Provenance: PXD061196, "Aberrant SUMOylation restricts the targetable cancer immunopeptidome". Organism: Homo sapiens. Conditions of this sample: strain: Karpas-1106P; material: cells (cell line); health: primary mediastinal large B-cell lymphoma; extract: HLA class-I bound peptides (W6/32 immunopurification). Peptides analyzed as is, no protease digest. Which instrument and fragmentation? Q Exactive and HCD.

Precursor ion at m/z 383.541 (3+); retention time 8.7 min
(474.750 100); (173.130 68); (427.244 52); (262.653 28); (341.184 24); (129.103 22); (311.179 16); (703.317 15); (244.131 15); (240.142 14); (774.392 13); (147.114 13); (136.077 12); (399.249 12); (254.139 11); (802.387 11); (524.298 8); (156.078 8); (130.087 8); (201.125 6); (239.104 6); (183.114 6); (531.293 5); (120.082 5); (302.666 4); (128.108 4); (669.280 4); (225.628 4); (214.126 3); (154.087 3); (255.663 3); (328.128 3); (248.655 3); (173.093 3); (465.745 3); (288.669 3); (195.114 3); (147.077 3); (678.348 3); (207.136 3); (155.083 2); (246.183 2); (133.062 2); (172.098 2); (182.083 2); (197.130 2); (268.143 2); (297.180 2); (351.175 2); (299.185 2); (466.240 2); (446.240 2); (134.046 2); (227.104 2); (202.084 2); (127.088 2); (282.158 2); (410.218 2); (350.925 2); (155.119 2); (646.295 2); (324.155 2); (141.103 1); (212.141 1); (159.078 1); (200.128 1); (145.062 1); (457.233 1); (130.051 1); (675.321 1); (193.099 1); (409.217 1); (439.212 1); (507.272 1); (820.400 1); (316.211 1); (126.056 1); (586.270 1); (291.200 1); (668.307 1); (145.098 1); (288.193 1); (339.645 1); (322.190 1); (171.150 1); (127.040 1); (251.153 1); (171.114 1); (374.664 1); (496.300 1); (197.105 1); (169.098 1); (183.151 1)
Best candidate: SIGGRGSSSGGVK
Reliability: confident
Modifications: none
Elemental formula: C45H81N17O18
Calculated mass: 1147.5945 Da
Intensity explained: 40%
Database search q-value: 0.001
Taxon: Homo sapiens
Measured neutral mass: 1147.601 Da
Order not shown by the fragments: G4-R5, G6-G11
Marked peaks:
129.103,y1-H2O
130.087,y1-NH3
147.114,y1
173.130,a2
183.114,b2-H2O
201.125,b2
202.084,int SGG
246.183,y2
409.217,y9-NH3²⁺
446.240,y10²⁺
465.745,y11-H2O²⁺
466.240,y11-NH3²⁺
474.750,y11²⁺
531.293,y12²⁺
678.348,y8